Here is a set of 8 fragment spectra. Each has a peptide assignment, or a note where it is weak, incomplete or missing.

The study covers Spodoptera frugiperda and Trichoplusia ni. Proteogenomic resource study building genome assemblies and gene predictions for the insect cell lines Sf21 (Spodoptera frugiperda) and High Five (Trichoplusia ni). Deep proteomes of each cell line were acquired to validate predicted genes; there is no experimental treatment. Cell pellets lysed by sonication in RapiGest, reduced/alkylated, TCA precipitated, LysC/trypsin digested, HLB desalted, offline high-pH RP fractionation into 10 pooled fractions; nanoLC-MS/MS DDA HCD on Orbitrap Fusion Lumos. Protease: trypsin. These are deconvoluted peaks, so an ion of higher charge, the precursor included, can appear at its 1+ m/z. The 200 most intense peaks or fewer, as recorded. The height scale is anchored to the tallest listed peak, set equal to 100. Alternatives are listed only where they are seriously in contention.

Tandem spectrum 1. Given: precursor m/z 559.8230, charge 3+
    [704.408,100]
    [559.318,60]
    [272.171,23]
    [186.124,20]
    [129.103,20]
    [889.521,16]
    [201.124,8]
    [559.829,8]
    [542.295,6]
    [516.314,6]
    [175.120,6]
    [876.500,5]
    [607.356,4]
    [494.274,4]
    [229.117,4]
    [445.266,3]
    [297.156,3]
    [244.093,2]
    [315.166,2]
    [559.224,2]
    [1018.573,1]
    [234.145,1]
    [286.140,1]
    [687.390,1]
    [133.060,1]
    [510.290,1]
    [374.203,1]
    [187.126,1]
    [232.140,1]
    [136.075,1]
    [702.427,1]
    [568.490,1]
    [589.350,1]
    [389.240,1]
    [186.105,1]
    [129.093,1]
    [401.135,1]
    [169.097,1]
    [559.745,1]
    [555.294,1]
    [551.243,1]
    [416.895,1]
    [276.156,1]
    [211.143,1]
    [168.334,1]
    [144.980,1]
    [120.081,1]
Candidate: no confident match
Measured neutral mass: 1676.447 Da

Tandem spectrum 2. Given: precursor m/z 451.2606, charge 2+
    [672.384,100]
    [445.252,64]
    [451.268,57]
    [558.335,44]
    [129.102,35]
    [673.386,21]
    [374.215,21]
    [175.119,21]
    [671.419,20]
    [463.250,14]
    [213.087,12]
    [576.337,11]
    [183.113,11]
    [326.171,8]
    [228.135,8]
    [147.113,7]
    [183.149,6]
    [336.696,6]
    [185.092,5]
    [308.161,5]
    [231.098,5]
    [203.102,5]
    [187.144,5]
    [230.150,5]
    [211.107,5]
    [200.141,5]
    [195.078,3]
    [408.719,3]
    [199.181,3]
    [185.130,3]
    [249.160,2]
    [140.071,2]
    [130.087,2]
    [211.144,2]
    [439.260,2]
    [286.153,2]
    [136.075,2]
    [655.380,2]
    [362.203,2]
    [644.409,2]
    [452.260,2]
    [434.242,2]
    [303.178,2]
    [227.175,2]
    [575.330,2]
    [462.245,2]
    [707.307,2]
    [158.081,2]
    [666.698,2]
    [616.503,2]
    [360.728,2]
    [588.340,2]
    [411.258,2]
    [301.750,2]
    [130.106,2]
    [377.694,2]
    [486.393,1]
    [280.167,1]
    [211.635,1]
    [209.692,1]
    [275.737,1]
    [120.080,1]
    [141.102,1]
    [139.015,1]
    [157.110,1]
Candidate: ETLLAAQR
Probability correct: 0.95
Measured neutral mass: 900.507 Da
Peaks accounted for:
mz,ion
157.110,y1-H2O
175.119,y1
185.130,internal-LA
199.181,internal-LL-CO
203.102,a2
213.087,b2-H2O
227.175,internal-LL
231.098,b2
286.153,y2-NH3
303.178,y2
326.171,b3-H2O
374.215,y3
439.260,b4-H2O
445.252,y4
558.335,y5
671.419,y6

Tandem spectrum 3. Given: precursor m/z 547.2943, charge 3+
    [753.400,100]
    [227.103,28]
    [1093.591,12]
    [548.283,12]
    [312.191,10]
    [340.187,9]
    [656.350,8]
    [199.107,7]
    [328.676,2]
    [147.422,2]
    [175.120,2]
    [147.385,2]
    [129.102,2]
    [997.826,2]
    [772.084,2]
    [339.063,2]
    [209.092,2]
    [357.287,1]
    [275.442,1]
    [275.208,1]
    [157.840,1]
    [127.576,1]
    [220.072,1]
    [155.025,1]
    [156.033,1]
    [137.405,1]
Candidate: no confident match
Measured neutral mass: 1638.861 Da

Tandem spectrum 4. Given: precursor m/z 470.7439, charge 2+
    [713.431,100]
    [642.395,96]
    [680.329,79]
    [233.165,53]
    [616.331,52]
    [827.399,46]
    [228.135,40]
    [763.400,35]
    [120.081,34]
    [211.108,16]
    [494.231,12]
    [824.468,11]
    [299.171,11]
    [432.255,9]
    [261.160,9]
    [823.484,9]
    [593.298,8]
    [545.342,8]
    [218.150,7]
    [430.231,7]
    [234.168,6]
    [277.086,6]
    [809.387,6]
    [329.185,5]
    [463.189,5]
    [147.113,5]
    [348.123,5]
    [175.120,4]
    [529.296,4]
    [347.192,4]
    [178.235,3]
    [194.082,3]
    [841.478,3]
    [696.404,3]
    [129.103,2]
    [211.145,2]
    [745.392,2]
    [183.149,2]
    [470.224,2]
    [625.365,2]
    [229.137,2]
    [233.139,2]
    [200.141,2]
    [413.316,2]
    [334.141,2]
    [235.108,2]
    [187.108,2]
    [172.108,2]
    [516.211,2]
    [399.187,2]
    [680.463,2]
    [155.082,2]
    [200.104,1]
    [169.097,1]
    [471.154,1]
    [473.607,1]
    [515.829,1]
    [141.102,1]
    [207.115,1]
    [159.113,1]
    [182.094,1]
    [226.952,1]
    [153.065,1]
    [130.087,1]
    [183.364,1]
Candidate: IFSVM(ox)EAK
Probability correct: 0.99
Organism: Trichoplusia ni; Measured neutral mass: 939.473 Da
Peaks accounted for:
mz,ion
120.081,immonium F
129.103,y1-H2O
130.087,y1-NH3
147.113,y1
200.141,y2-H2O
218.150,y2
233.165,a2
234.168,a2 M+1
261.160,b2
329.185,y3-H2O
334.141,internal-SVM(ox)
347.192,y3
348.123,internal-M(ox)EA
430.231,y4-CH4SO
463.189,internal-SVM(ox)E
494.231,y4
529.296,y5-CH4SO
593.298,y5
616.331,y6-CH4SO
680.329,y6
763.400,y7-CH4SO
809.387,y7-H2O
827.399,y7

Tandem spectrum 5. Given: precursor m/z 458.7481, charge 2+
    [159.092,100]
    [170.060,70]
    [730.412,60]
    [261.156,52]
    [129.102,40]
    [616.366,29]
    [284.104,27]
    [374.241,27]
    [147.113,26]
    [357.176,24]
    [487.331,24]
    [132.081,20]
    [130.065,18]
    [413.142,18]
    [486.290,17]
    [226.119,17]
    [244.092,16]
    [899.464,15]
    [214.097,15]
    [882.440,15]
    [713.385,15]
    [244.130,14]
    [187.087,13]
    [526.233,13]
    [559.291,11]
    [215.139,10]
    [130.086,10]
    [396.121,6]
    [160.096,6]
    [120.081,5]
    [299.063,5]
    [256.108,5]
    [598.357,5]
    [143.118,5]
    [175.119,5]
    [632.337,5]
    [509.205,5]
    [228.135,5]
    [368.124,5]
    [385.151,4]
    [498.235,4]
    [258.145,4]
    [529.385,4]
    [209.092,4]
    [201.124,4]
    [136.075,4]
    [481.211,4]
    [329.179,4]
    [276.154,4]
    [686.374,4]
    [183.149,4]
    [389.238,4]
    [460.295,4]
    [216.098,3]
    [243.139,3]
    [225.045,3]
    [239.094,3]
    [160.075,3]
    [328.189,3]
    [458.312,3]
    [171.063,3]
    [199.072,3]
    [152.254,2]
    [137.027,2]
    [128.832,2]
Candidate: WNELLNK
Probability correct: 0.98
Organism: Trichoplusia ni; Measured neutral mass: 915.482 Da
Peaks accounted for:
mz,ion
129.102,y1-H2O
130.086,y1-NH3
147.113,y1
159.092,immonium W
160.096,immonium W M+1
216.098,internal-NE-CO
228.135,internal-LN
244.092,internal-NE
244.130,y2-NH3
261.156,y2
284.104,b2-NH3
357.176,internal-NEL
374.241,y3
413.142,b3-NH3
526.233,b4-NH3
598.357,y5-H2O
616.366,y5
713.385,y6-NH3
730.412,y6

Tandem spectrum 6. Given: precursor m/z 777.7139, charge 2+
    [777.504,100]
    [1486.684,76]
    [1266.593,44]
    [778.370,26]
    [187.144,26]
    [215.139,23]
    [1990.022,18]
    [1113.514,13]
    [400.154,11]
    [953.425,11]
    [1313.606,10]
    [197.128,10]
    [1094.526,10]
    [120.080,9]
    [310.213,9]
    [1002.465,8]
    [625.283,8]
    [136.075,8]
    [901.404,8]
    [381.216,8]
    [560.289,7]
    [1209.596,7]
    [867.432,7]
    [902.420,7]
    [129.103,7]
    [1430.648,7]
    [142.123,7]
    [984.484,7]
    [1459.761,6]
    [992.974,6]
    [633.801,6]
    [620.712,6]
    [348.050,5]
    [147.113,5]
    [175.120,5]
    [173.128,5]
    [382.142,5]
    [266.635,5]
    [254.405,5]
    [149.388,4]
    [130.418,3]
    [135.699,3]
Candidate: not identified
Measured neutral mass: 1553.413 Da

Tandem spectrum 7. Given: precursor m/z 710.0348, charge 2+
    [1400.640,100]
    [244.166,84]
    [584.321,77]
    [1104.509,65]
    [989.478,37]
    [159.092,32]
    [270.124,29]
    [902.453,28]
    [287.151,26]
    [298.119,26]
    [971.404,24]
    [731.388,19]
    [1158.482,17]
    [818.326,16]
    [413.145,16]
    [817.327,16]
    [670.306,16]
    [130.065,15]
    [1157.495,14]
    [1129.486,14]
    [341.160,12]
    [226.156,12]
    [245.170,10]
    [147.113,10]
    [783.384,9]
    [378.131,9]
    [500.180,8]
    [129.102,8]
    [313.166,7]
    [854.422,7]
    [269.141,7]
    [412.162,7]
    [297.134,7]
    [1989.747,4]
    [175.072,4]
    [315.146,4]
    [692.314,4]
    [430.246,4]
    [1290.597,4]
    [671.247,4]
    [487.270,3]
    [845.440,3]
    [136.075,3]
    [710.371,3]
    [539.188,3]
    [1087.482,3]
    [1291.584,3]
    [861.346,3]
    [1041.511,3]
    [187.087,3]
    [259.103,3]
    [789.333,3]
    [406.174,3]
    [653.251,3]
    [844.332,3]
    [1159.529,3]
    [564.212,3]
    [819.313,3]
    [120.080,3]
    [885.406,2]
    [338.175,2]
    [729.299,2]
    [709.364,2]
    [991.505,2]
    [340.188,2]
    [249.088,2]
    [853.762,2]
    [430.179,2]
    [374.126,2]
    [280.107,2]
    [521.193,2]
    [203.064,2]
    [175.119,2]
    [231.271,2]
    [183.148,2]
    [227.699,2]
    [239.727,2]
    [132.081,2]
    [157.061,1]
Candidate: unidentified
Measured neutral mass: 1418.055 Da

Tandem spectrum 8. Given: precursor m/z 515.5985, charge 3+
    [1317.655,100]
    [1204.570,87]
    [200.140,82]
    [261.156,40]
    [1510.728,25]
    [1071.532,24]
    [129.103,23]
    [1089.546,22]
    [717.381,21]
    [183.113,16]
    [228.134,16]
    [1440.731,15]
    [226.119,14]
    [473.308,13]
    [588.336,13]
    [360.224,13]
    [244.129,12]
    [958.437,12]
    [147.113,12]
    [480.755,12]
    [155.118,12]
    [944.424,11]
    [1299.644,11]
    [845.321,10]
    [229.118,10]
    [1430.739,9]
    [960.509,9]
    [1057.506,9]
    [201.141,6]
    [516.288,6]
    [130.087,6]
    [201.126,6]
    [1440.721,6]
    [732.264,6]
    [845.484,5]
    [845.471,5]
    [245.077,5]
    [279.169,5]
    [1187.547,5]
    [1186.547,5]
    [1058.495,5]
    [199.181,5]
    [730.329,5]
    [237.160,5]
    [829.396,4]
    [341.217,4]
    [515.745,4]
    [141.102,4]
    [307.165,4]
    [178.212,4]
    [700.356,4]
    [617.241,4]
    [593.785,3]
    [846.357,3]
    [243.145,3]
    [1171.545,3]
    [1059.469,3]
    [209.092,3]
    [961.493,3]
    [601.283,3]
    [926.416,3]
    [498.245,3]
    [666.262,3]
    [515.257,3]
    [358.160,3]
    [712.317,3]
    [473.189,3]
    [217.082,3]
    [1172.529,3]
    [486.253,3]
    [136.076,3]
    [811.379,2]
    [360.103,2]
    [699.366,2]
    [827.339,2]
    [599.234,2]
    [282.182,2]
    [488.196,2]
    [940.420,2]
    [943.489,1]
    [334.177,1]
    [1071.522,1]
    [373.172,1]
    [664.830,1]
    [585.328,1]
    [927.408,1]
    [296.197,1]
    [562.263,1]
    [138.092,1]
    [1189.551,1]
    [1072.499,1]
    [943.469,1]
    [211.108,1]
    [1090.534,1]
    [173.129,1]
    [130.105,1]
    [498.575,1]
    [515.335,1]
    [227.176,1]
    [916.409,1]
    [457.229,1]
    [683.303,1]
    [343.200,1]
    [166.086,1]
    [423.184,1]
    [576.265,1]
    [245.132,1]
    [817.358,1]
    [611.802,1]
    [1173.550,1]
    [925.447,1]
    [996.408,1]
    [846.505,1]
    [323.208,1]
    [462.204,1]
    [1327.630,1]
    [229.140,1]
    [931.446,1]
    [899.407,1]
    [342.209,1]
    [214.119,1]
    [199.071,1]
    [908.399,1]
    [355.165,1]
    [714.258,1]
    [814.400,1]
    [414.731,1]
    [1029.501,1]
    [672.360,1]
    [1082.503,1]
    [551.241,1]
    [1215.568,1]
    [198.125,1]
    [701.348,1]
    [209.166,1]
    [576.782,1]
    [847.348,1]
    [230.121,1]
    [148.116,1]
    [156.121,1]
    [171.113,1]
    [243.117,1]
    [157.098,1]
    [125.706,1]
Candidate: NLLDEDKEDLVNK
Probability correct: 0.95
Organism: Trichoplusia ni; Measured neutral mass: 1543.774 Da
Peaks accounted for:
mz,ion
129.103,y1-H2O
130.087,y1-NH3
130.105,y1-H2O M+1
147.113,y1
148.116,y1 M+1
199.181,internal-LL-CO
200.140,a2
201.126,internal-LD-CO
201.141,a2 M+1
211.108,b2-NH3
214.119,internal-VN
217.082,internal-DE-CO
227.176,internal-LL
228.134,b2
229.118,internal-LD
229.140,b2 M+1
230.121,internal-LD M+1
237.160,y4 2+
243.145,y2-H2O
244.129,y2-NH3
245.077,internal-DE
245.132,y2-NH3 M+1
261.156,y2
323.208,b3-H2O
341.217,b3
343.200,y3-NH3
358.160,internal-LDE
360.103,internal-DED
360.224,y3
373.172,internal-EDK
414.731,y7-NH3 2+
457.229,internal-EDLV
473.189,internal-LDED
473.308,y4
480.755,y8 2+
486.253,internal-KEDL
488.196,internal-DEDK
588.336,y5
593.785,y10-H2O 2+
699.366,y6-H2O
700.356,y6-NH3
717.381,y6
811.379,b7-NH3
845.471,y7
940.420,b8-NH3
943.469,y8-NH3
960.509,y8
1071.532,y9-H2O
1089.546,y9
1187.547,y10-NH3
1204.570,y10
1299.644,y11-H2O
1317.655,y11
1430.739,y12